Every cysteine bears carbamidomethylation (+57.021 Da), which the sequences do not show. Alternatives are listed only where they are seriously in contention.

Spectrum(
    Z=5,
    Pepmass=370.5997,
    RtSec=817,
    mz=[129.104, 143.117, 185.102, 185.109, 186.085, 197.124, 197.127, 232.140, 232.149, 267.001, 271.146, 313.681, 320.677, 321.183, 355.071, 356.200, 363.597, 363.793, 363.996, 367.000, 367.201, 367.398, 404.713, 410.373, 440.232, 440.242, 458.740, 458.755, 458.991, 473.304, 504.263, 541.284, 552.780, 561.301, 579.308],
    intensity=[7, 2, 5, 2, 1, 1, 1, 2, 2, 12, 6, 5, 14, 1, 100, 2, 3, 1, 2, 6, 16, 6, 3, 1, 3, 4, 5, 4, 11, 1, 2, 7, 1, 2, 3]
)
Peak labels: y2 +GR at 232.14, y3^2+ +H at 185.10, y4 +A at 440.23, y5 +T at 541.28, y5^2+ at 271.15, y6^2+ +V at 320.68, y7^2+ +A at 356.20, y8-17^2+ at 404.71, b5-17 at 579.31, b9-17^2+ at 504.26, b10-17^2+ at 561.30, p-18^5+ at 367.00, p-17^5+ at 367.20, y6^2+ isotope at 321.18, p-17^5+ isotope at 367.40
Candidate peptides: {"QLKPEKGENNAVTAHGR": 0.90}
Chemical formula: C77H129N27O26 | Theoretical neutral mass: 1847.9602 Da | Precursor mass error: +1.0 ppm | Explained intensity: 31% | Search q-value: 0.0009 | Residues whose order the peaks leave open: Q1-N10, G16-R17

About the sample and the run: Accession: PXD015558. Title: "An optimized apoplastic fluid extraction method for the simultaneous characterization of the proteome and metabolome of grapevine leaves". The sample was obtained from Vitis vinifera. The sample: material: leaf apoplastic fluid; extract: apoplastic proteins, methanol/ammonium acetate precipitated, in-gel trypsin digest. The peptides result from digestion with trypsin. Recorded on TripleTOF 6600.